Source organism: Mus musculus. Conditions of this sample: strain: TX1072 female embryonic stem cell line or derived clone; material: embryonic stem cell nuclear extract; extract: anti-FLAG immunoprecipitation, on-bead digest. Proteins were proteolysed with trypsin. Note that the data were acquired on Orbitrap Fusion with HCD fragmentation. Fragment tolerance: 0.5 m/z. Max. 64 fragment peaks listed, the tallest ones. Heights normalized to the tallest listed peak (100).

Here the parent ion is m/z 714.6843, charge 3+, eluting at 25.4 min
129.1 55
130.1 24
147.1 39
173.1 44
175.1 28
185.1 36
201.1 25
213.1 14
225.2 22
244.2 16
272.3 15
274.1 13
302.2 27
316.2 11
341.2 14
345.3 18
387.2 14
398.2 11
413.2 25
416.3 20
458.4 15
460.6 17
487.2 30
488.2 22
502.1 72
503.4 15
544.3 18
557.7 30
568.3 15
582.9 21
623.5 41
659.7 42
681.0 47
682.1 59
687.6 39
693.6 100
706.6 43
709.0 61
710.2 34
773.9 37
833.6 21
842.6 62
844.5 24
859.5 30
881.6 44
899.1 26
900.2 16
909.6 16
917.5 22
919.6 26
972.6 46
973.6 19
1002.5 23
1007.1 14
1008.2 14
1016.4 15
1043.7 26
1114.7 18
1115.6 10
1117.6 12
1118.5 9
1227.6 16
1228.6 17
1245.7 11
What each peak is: 147.1 [y1 +K], 844.5 [y7], 1002.5 [y9 +GT], 1117.6 [y10 +D], 1245.7 [y11 +Q], 623.5 [y11(2+)], 773.9 [y14(2+) +SLT], 842.6 [y15(2+) +H], 899.1 [y16(2+) +L], 972.6 [y17(2+) +M[Oxidation]], 681.0 [y18(3+) +P], 129.1 [y1-18], 387.2 [y4-18], 1228.6 [y11-17], 833.6 [y15-18(2+)], 568.3 [a5], 502.1 [y5 or y9(2+)], 709.0 [prec-18(3+)], 1118.5 [y10 13C]
Match: TPM[Oxidation]LHSLTQDGTWRPGNSK (confidence 99%)
Monoisotopic mass: 2141.0324 Da
Bonds covered: 10 of 18
From protein: Protein Shroom2 (Shroom2, A2ALU4)
Residues: 606-624
Taxon: Mus musculus
Order not shown by the fragments: S6-T8, G11-T12, W13-S18